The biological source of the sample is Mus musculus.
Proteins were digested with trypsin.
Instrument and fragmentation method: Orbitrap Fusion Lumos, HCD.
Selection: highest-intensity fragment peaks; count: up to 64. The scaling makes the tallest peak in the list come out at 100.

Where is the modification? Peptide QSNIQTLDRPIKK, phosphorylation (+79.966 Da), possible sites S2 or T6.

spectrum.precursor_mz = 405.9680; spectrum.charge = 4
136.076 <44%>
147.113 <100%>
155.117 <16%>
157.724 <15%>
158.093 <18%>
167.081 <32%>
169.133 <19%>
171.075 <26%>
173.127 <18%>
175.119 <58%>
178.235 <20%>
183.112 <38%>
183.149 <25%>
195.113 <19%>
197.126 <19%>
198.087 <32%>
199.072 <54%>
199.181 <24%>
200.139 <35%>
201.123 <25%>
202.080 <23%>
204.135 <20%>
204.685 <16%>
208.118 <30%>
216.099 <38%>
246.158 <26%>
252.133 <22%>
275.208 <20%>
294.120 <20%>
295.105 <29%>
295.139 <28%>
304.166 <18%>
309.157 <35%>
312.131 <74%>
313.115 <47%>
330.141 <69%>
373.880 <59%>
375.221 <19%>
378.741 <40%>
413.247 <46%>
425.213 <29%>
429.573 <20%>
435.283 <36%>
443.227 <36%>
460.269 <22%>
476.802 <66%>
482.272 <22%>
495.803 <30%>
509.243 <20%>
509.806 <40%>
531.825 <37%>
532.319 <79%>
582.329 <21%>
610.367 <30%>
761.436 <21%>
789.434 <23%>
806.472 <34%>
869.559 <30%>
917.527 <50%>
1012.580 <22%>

The site turns out to be T6: QSNIQT[Phospho]LDRPIKK. The ion evidence from b2+ at 216.099, b3+ at 330.141 and b4+ at 443.227 matches a modified T6 and not a modification on S2.

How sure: firm
Fragment assignments:
y1+	147.11
y2+	275.21
y6++	378.74
y7+	869.56
y7++	435.28
b2+	216.10
b3+	330.14
b4+	443.23
y8-H3PO4++	476.80
b2-H2O+	198.09
b2-NH3+	199.07
b3-H2O+	312.13
b3-NH3+	313.12
b4-H2O+	425.21
LDRP internal	482.27